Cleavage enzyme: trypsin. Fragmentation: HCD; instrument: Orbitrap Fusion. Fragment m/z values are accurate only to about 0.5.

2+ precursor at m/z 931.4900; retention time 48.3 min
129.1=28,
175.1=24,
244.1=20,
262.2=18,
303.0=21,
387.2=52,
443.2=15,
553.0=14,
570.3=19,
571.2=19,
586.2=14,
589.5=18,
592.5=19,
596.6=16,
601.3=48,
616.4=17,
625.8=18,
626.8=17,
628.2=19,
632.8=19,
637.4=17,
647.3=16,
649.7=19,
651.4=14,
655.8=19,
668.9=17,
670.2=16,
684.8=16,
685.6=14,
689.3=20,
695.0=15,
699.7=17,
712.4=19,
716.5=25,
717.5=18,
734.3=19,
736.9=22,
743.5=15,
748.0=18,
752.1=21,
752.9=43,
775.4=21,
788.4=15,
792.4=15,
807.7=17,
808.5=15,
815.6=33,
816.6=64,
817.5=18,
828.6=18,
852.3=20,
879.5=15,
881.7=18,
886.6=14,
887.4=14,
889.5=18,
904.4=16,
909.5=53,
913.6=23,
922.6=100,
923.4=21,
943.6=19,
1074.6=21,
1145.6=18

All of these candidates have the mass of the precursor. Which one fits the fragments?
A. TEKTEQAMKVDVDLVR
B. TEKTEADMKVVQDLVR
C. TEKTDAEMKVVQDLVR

A, namely TEKTEQAMKVDVDLVR.

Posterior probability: 0.99
Peak annotations:
922.6 → precursor-18^2
816.6 → y14^2
387.2 → y3
601.3 → y5
752.9 → y13^2
815.6 → y7
716.5 → y6
175.1 → y1
1074.6 → y9
689.3 → a6
571.2 → b5-18
943.6 → y8
1145.6 → y10
637.4 → y11^2
788.4 → b7
443.2 → b4-17